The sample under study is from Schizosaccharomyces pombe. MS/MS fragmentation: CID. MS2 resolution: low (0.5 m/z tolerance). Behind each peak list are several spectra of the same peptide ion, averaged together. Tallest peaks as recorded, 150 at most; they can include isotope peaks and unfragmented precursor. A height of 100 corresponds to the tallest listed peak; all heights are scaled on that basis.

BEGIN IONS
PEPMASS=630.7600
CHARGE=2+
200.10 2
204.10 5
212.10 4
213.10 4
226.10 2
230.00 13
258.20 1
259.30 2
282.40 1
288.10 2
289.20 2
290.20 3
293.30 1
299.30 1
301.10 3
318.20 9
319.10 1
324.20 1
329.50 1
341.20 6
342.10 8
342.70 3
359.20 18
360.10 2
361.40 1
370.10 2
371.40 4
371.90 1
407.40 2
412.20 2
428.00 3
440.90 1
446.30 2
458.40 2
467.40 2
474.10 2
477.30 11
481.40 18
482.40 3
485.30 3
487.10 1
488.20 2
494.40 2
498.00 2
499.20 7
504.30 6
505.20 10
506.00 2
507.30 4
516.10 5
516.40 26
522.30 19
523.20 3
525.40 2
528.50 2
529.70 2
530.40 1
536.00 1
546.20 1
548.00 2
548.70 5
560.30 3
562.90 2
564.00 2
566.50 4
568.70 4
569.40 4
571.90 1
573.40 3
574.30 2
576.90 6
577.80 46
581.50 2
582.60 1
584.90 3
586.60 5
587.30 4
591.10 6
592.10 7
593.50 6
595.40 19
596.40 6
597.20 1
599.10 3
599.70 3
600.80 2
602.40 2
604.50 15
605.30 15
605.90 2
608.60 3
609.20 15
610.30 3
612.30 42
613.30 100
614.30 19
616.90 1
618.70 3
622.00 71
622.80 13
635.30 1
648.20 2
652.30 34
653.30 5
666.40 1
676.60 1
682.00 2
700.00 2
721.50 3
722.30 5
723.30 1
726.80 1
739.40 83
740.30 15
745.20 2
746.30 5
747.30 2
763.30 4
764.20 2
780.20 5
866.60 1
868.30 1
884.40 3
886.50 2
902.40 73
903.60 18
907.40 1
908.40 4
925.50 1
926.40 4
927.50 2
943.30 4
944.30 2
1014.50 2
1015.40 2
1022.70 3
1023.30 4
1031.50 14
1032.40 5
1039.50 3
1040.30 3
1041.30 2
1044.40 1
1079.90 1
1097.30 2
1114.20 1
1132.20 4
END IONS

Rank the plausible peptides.
DNEYSGNYNGK [almost certain]

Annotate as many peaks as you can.
| m/z | ion |
|---|---|
| 204.10 | y2 |
| 212.10 | b2-18 |
| 213.10 | b2-17 |
| 230.00 | b2 |
| 318.20 | y3 |
| 341.20 | b3-18 |
| 342.10 | b3-17 |
| 359.20 | b3 |
| 360.10 | b3 13C |
| 481.40 | y4 |
| 482.40 | y4 13C |
| 504.30 | b4-18 |
| 505.20 | b4-17 |
| 516.40 | y9(2+) |
| 522.30 | b4 |
| 523.20 | b4 13C |
| 595.40 | y5 |
| 596.40 | y5 13C |
| 609.20 | b5 |
| 610.30 | b5 13C |
| 622.00 | precursor-18(2+) |
| 648.20 | b6-18 |
| 652.30 | y6 |
| 653.30 | y6 13C |
| 739.40 | y7 |
| 740.30 | y7 13C |
| 763.30 | b7-17 |
| 764.20 | b7-17 13C |
| 780.20 | b7 |
| 884.40 | y8-18 |
| 902.40 | y8 |
| 903.60 | y8 13C |
| 926.40 | b8-17 |
| 927.50 | b8-17 13C |
| 943.30 | b8 |
| 944.30 | b8 13C |
| 1031.50 | y9 |
| 1032.40 | y9 13C |
| 1039.50 | b9-18 |

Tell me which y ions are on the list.
y2, y3, y4, y5, y6, y7, y8 and y9.

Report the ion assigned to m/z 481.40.
It is y4 at m/z 481.40: the last 4 residues (YNGK), charge 1+.

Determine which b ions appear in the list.
b2, b3, b4, b5, b7 and b8.

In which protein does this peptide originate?
ATP-dependent RNA helicase dbp2 (dbp2, P24782), residues 5 to 15.